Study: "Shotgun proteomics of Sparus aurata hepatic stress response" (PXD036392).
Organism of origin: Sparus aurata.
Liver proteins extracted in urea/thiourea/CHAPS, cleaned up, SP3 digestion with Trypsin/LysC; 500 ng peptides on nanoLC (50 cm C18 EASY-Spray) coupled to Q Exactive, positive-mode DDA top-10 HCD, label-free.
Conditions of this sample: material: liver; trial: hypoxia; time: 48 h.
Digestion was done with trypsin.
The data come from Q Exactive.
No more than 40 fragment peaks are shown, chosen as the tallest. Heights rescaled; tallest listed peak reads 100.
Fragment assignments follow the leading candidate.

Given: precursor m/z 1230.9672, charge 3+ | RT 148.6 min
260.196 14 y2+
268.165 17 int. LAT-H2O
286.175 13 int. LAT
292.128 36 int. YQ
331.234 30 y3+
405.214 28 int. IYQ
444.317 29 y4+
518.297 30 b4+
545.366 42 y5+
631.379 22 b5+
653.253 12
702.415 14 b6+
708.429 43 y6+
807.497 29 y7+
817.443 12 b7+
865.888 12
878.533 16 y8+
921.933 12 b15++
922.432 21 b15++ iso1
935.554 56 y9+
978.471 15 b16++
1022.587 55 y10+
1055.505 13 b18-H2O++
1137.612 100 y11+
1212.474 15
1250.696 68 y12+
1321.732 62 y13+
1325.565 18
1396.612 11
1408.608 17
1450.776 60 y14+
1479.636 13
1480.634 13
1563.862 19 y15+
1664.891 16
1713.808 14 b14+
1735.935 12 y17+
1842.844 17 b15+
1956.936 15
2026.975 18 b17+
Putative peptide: LIYQLADLMEEHQEELATIEAIDSGAVYTLALK, probability 99%
Chemical formula: C165H264N38O55S
Calculated mass: 3689.8750 Da
Error: +1.3 ppm
Share of listed intensity explained: 87%
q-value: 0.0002
Protein match: Aldehyde dehydrogenase 1 family member L1 (ALDH1L1, A0A671UEE5)
Position in protein: 536-568
Organism: Sparus aurata